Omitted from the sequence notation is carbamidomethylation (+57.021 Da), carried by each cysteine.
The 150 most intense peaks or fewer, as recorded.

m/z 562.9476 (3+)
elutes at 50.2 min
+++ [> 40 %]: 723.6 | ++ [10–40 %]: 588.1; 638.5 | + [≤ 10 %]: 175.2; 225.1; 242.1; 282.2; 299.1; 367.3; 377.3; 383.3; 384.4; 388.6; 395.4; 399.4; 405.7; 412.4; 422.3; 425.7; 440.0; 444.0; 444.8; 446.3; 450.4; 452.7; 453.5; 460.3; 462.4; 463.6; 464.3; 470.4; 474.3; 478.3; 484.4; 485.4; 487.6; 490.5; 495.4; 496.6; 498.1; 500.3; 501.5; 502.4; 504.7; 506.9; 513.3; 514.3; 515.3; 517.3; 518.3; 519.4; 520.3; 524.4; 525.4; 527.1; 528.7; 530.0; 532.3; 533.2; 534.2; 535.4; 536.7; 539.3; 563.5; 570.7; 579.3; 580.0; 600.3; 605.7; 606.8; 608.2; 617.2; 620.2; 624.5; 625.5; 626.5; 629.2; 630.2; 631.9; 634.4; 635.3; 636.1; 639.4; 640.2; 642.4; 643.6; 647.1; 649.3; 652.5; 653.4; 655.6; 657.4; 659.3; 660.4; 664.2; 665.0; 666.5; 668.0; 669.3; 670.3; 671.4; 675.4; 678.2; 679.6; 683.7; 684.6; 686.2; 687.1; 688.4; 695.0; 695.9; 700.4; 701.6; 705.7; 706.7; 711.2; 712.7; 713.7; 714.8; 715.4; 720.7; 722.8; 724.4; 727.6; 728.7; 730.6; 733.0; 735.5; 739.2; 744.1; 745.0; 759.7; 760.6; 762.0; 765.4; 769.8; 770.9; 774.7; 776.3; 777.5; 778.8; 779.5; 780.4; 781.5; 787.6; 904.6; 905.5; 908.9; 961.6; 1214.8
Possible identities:
#1 IQGLTGNVQFD[Dehydrated]HYGR: 0.85
Modifications: dehydration on D11
Theoretical neutral mass: 1685.8274 Da
Mass error: -3.8 ppm
Matched intensity: 58%
Cleavages seen: 8 of 14
Stretches of unproven order: G6-N7, F10-R15
Fragment assignments: b2+ 242.1, b3+ 299.1, y8++ 502.4, b5+ 513.3, b5+ M+1 514.3, y14-H2O+++ 519.4, y14+++ 525.4, y10++ 588.1, y11++ 638.5, y12++ 695.0, y13-NH3++ or y13-H2O++ 714.8, y13++ 723.6, y6+ 776.3, y14++ 787.6, y7+ 904.6, y7+ M+1 905.5

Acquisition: The study's record names Mus musculus and Rattus norvegicus. Sample conditions: method: Orbitrap Elite, nanoLC-MS/MS, CID top-10, positive; genotype: wild type; treatment: affinity purification with anti-GluA1-4 antibody mix. The digesting enzyme was trypsin. Fragmentation = CID. The fragment scans are low resolution (about ±0.5 m/z).